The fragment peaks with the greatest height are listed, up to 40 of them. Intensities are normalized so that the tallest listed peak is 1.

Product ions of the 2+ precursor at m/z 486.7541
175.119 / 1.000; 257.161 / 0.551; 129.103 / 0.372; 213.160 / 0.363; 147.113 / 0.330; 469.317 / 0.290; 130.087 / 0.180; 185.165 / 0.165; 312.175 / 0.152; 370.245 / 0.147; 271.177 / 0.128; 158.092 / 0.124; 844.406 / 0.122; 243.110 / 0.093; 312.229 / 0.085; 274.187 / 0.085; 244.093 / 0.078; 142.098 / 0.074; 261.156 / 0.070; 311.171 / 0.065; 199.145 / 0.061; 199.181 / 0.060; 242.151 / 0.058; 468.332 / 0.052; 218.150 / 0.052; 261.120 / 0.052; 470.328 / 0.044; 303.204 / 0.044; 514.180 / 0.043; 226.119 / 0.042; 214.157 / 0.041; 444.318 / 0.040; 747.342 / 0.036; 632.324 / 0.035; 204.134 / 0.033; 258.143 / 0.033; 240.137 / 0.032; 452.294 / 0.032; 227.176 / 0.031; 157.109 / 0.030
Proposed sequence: KPDADDLAK
Conf.: fairly high
Alternatives: none in contention
Modifications: none
Precursor mass error: +1.3 ppm
Explained intensity: 20%
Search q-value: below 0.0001
Fragment assignments:
147.113 y1
218.150 y2
632.324 y6
844.406 y8
129.103 y1-H2O
130.087 y1-NH3

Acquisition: organism=Moorella thermoacetica ATCC 39073. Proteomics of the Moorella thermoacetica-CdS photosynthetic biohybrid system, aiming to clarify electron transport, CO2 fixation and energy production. The sample: strain: ATCC 39073. Enzymatic digestion was performed using trypsin. Instrument: Orbitrap Fusion Lumos (fragmentation by HCD).